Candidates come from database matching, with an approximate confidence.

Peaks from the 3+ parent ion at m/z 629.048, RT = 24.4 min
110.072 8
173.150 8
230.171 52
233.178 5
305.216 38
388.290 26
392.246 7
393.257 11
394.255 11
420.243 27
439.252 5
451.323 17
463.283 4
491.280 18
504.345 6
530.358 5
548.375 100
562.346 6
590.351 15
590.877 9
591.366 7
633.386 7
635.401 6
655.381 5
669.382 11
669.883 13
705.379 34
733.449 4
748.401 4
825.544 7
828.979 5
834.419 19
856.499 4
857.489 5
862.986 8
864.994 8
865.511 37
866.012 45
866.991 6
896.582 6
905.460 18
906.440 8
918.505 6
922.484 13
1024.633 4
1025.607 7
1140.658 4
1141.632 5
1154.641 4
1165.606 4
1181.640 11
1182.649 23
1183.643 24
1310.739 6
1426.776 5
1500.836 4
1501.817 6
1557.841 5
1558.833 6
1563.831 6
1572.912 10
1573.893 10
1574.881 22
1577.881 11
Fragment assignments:
451.323 y(1) +K[TMTpro]
548.375 y(2) +P
590.877 y(5)^2 +EAK[TMTpro]
733.449 y(8)^2 +AVD
420.243 b(1) +[TMTpro]-D
491.280 b(2) +A
590.351 b(3) +V
705.379 b(4) +D
834.419 b(5) +E
905.460 b(6) +A
669.382 b(7)^2 +K[TMTpro]
392.246 a(1)
463.283 a(2)
562.346 a(3)
305.216 intact tag
669.883 b(7)^2+i
Peptide: [TMTpro]-DAVDEAK[TMTpro]PK[TMTpro]
Chance of being right: 99%
Also possible: none found
Mods: a TMTpro tag on the N-terminus, a TMTpro tag on K7 and a TMTpro tag on K9 | Molecular formula: C65[13C]21H144N14[15N]6O25 | Theoretical neutral mass: 1884.1138 Da | Intensity explained: 40% | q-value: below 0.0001 | From protein: Neuromodulin (Gap43, P06837) | Residues: 200-208 | Precursor neutral mass: 1884.122 Da | Order not fixed by the main ion series: none

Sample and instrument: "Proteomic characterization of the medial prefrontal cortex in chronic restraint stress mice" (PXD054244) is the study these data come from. The analysed material came from Mus musculus. Sample details: material: medial prefrontal cortex. The sample was digested using trypsin. Spectrometer: Orbitrap Fusion Lumos.